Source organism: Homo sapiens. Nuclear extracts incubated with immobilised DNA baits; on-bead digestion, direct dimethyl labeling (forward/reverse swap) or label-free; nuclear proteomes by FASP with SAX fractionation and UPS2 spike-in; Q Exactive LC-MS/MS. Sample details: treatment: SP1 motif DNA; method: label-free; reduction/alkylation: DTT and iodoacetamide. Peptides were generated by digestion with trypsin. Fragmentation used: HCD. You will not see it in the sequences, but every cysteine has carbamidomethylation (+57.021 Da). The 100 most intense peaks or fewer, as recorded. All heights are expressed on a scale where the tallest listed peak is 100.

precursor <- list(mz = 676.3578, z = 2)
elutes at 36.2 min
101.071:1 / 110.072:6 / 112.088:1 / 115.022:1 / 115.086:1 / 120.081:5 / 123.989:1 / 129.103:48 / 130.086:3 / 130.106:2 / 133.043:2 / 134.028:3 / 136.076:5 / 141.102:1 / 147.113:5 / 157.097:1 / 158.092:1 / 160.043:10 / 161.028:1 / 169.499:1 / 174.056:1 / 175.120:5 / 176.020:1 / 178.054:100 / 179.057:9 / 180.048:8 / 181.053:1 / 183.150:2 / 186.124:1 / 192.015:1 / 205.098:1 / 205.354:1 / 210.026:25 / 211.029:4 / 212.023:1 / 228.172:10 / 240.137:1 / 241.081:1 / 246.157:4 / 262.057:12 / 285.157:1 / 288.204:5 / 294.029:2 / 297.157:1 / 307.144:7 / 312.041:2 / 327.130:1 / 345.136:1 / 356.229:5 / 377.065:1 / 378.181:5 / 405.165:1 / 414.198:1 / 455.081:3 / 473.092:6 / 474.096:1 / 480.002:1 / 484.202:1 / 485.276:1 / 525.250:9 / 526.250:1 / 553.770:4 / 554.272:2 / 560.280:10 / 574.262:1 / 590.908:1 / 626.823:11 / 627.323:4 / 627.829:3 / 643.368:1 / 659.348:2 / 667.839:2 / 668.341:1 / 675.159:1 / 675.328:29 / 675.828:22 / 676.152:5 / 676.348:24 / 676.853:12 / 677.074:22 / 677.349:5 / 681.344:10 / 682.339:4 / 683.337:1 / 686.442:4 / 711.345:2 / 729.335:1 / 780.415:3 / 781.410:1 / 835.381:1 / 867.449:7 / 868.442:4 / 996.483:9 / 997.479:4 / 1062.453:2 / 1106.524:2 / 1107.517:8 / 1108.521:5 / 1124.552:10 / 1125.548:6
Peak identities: 101.071 = immonium Q; 120.081 = immonium F; 129.103 = y1-H2O+; 130.086 = y1-NH3+; 130.106 = y1-H2O+ 13C; 133.043 = immonium C(cam); 147.113 = y1+; 228.172 = b2+; 307.144 = y2+; 356.229 = b3+; 378.181 = y3+; 485.276 = b4+; 525.250 = y4+; 526.250 = y4+ 13C; 553.770 = y10-H2O++; 554.272 = y10-H2O++ 13C; 626.823 = y11++; 627.323 = y11++ 13C; 627.829 = y11++ 13C2; 667.839 = prec-NH3++; 668.341 = prec-NH3++ 13C; 681.344 = y6+; 780.415 = y7+; 867.449 = y8+; 996.483 = y9+; 997.479 = y9+ 13C; 1106.524 = y10-H2O+; 1107.517 = y10-NH3+; 1108.521 = y10-NH3+ 13C; 1124.552 = y10+; 1125.548 = y10+ 13C
Candidates:
* VKQESVGVFACK (confident)
Chemical formula: C59H98N16O18S; Monoisotopic mass: 1350.6966 Da; Precursor error: +3.3 ppm; Matched intensity: 33%; Backbone bonds with an ion: 10 of 11; Source protein: BCL-6 corepressor-like protein 1 (BCORL1, Q5H9F3); Residues: 1091-1102; Organism: Homo sapiens; Residues whose order the peaks leave open: G7-V8